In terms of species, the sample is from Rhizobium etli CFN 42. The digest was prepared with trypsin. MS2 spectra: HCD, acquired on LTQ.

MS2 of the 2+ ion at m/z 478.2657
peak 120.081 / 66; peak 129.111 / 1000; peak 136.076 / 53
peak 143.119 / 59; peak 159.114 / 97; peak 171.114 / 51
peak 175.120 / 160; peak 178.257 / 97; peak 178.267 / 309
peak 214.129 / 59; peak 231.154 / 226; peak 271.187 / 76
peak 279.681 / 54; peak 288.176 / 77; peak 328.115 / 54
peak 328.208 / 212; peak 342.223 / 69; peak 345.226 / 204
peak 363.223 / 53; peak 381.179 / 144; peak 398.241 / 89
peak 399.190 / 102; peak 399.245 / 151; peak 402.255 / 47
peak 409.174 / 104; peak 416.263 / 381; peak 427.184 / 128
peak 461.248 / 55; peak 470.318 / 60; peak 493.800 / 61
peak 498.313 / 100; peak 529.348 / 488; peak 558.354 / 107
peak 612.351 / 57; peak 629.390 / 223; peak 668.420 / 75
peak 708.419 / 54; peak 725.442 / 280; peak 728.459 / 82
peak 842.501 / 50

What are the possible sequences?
{"(pyro)-QESVLAGLR": "99%"}

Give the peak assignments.
175.12 [y_1 +R], 345.23 [y_3 +GL], 416.26 [y_4 +A], 529.35 [y_5 +L], 328.12 [b_3 +(pyro)-QES], 427.18 [b_4 +V], 409.17 [b_4-H2O], 399.19 [a_4]